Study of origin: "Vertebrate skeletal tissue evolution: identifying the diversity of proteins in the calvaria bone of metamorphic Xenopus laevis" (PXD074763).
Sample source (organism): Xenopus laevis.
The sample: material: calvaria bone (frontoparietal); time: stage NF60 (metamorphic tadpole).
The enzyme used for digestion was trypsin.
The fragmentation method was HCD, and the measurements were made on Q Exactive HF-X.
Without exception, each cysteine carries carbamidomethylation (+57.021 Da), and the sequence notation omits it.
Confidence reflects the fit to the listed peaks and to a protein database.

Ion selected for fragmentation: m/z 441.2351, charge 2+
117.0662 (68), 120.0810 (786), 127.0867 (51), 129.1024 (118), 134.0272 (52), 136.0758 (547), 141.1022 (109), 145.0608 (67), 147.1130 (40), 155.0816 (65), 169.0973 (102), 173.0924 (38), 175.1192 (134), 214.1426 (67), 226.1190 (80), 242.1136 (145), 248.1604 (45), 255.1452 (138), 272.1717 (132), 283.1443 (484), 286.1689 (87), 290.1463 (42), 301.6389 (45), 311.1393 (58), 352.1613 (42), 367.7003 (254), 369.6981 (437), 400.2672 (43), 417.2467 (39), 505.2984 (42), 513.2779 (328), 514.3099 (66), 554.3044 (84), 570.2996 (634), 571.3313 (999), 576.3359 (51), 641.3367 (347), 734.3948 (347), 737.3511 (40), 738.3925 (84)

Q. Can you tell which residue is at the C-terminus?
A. Arginine (R)

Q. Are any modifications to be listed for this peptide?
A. No modification to report.

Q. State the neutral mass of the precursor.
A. Taking the proton mass 1.00728 off the m/z and then multiplying by 2 gives 880.456 Da.

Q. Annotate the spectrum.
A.
  571.3313 y5
  120.0810 F immonium
  136.0758 Y immonium
  283.1443 a2
  734.3948 y6
  367.7003 y6++
  255.1452 y2-NH3
  175.1192 y1
  272.1717 y2
  286.1689 y5++
  554.3044 y5-NH3
  514.3099 y4
  311.1393 b2
  400.2672 y3

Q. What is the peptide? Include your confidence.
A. FYGNKPR
Probability: 0.99

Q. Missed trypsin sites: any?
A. Missed sites: 0.

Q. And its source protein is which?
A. MGC82984 protein (serpinf1.L, Q6GN71), residues 151 to 157.